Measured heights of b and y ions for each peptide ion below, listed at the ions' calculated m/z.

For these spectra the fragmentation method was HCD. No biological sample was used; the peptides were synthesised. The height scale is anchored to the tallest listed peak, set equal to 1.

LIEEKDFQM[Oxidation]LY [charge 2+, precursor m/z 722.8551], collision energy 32
BEGIN PEAKS
182.081:0.336 = y1
227.175:1.000 = b2
295.165:0.424 = y2
356.218:0.179 = b3
442.201:0.157 = y3
485.261:0.129 = b4
502.258:0.172 = b8^2+
570.259:0.070 = y4
575.776:0.200 = b9^2+
613.356:0.033 = b5
728.383:0.187 = b6
875.451:0.161 = b7
960.450:0.128 = y7
1003.509:0.339 = b8
1089.492:0.089 = y8
1150.545:0.192 = b9
1218.535:0.310 = y9
1331.619:0.027 = y10
END PEAKS

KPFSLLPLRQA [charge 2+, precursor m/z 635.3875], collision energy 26
BEGIN PEAKS
226.155:0.387 = b2
373.223:0.166 = b3
526.834:0.125 = b9^2+
571.340:0.653 = y10^2+
573.340:0.240 = b5
584.352:1.000 = y5
590.864:0.166 = b10^2+
686.424:0.445 = b6
697.436:0.437 = y6
810.520:0.215 = y7
897.552:0.528 = y8
1044.620:0.745 = y9
1141.673:0.815 = y10
END PEAKS

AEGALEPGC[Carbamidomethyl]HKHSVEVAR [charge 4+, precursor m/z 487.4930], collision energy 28
BEGIN PEAKS
175.119:0.014 = y1
201.087:0.207 = b2
246.156:0.004 = y2
258.108:0.077 = b3
329.146:0.014 = b4
345.224:0.018 = y3
399.217:0.032 = y7^2+
442.230:0.003 = b5
459.567:0.368 = y12^3+
463.264:0.007 = y8^2+
474.267:0.036 = y4
502.581:0.022 = y13^3+
531.794:0.019 = y9^2+
540.275:0.061 = y14^3+
563.955:0.028 = y15^3+
571.272:0.012 = b6
573.336:0.020 = y5
582.962:0.209 = y16^3+
611.809:0.022 = y10^2+
625.976:0.017 = y17^3+
640.320:0.051 = y11^2+
660.367:0.055 = y6
688.846:1.000 = y12^2+
753.368:0.090 = y13^2+
797.426:0.057 = y7
809.910:0.056 = y14^2+
845.428:0.002 = y15^2+
925.521:0.013 = y8
1062.580:0.004 = y9
END PEAKS

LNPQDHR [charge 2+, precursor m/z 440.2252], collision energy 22
BEGIN PEAKS
175.119:0.038 = y1
228.134:0.382 = b2
312.178:0.119 = y2
326.662:0.931 = y5^2+
383.683:0.148 = y6^2+
652.316:1.000 = y5
END PEAKS

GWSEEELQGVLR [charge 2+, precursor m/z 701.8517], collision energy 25
BEGIN PEAKS
175.119:0.187 = y1
244.108:0.968 = b2
288.203:0.441 = y2
331.140:0.210 = b3
343.221:0.003 = y6^2+
387.271:0.086 = y3
444.293:0.828 = y4
460.183:0.067 = b4
472.264:0.027 = y8^2+
536.785:0.017 = y9^2+
572.352:0.618 = y5
580.301:0.158 = y10^2+
589.225:0.086 = b5
673.341:0.039 = y11^2+
685.436:0.515 = y6
718.268:0.097 = b6
814.478:0.535 = y7
831.352:0.116 = b7
943.521:0.566 = y8
959.411:0.081 = b8
1016.432:0.023 = b9
1072.563:0.343 = y9
1115.500:0.062 = b10
1159.595:1.000 = y10
1228.584:0.027 = b11
END PEAKS